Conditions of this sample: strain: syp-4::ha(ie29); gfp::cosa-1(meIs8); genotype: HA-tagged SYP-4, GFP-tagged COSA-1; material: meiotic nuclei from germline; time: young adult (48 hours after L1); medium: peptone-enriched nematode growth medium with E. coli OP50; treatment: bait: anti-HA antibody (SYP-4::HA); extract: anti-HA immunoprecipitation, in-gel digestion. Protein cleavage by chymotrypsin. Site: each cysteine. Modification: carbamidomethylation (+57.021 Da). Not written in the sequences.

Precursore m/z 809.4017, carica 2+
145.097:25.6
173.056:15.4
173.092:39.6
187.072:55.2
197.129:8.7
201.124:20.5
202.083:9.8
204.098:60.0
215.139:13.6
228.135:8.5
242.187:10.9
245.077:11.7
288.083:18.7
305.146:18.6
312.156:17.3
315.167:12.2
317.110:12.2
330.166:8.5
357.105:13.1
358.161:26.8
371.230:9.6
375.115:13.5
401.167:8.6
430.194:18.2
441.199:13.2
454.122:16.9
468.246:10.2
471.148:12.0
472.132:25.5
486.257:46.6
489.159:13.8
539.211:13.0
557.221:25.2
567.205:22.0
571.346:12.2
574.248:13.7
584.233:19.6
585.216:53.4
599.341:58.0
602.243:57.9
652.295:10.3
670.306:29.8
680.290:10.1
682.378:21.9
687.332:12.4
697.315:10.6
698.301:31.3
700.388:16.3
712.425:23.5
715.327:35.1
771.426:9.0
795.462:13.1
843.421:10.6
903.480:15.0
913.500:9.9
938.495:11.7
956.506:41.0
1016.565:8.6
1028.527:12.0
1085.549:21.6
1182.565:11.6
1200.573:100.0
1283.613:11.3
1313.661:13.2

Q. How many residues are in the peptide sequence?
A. The peptide has 15 residues.

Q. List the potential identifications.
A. GDDSNLIKIEDITAN (confident)

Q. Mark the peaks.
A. 145.097: TA-CO internal, 173.056: b2, 173.092: TA internal, 187.072: y2-NH3, 197.129: IT-H2O internal, 202.083: SN internal, 204.098: y2, 215.139: IT internal, 228.135: NL internal, 242.187: IK internal, 245.077: ED internal, 288.083: b3, 305.146: y3, 312.156: DIT-H2O internal, 315.167: SNL internal, 317.110: DSN internal, 330.166: DIT internal, 357.105: b4-H2O, 358.161: IED internal, 371.230: KIE internal, 375.115: b4, 430.194: DSNL internal, 471.148: b5-H2O, 472.132: b5-NH3, 486.257: KIED internal, 489.159: b5, 574.248: a6, 584.233: b6-H2O, 585.216: b6-NH3, 602.243: b6, 687.332: a7, 697.315: b7-H2O, 698.301: b7-NH3, 715.327: b7, 843.421: b8, 903.480: y8, 938.495: b9-H2O, 956.506: b9, 1016.565: y9, 1085.549: b10, 1182.565: b11-H2O, 1200.573: b11, 1313.661: b12

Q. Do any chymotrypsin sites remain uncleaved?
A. Missed sites: 1, after L6.

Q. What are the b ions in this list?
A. b2, b3, b4, b5, b6, b7, b8, b9, b10, b11 and b12.